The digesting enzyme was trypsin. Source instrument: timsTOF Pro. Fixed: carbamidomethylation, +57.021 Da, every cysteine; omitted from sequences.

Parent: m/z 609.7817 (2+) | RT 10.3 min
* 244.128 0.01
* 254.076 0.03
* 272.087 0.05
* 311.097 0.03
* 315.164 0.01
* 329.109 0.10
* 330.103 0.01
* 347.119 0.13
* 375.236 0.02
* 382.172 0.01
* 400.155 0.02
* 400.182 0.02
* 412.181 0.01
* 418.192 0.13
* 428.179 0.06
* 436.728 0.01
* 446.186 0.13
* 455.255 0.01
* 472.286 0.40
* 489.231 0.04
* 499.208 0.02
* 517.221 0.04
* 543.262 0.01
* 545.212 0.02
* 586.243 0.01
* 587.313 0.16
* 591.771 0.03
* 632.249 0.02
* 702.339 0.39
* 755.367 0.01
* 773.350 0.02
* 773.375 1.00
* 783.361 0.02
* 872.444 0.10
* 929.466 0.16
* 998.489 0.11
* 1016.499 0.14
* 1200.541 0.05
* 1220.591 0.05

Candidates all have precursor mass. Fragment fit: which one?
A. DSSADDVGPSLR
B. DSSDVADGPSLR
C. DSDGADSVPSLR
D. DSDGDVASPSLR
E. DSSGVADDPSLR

E: DSSGVADDPSLR.

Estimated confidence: very strong, 99%
Assignments:
375.24  y3+ +SLR
472.29  y4+ +P
587.31  y5+ +D
702.34  y6+ +D
773.38  y7+ +A
872.44  y8+ +V
436.73  y8++
929.47  y9+ +G
1016.50  y10+ +S
347.12  b4+
446.19  b5+ +V
517.22  b6+ +A
632.25  b7+ +D
455.26  y4-NH3+
755.37  y7-H2O+
998.49  y10-H2O+
543.26  y11-H2O++
272.09  b3-H2O+
329.11  b4-H2O+
428.18  b5-H2O+
499.21  b6-H2O+
418.19  a5+
489.23  a6+
244.13  int. SGV
315.16  int. SGVA